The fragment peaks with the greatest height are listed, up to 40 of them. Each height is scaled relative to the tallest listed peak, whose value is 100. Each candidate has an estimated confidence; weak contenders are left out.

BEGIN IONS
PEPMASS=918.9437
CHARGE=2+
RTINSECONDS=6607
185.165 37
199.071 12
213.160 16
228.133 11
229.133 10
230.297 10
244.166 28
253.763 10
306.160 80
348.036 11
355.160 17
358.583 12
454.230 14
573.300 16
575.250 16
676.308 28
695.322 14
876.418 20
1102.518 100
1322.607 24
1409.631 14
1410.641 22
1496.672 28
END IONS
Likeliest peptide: LVQSSGYPEQVVEDMR
P(correct): 0.90
PTMs: none
Bond coverage: 7 of 15
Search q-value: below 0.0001
Protein: Cell division protein FtsZ (ftsZ, Q8KGD8)
Species: Chlorobaculum tepidum
Peaks accounted for:
  306.160 y2
  876.418 y7
  1102.518 y9
  1322.607 y11
  1409.631 y12
  1496.672 y13
  213.160 b2
  185.165 a2
  228.133 int. VQ
  355.160 int. PEQ
  454.230 int. PEQV
  1410.641 y12 13C

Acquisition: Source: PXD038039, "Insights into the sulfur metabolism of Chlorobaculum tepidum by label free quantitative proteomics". The sample originates from Chlorobaculum tepidum TLS. Experimental condition: material: whole cell lysate; time: 40 hours post incubation. The digest was prepared with trypsin. Acquired with HCD fragmentation.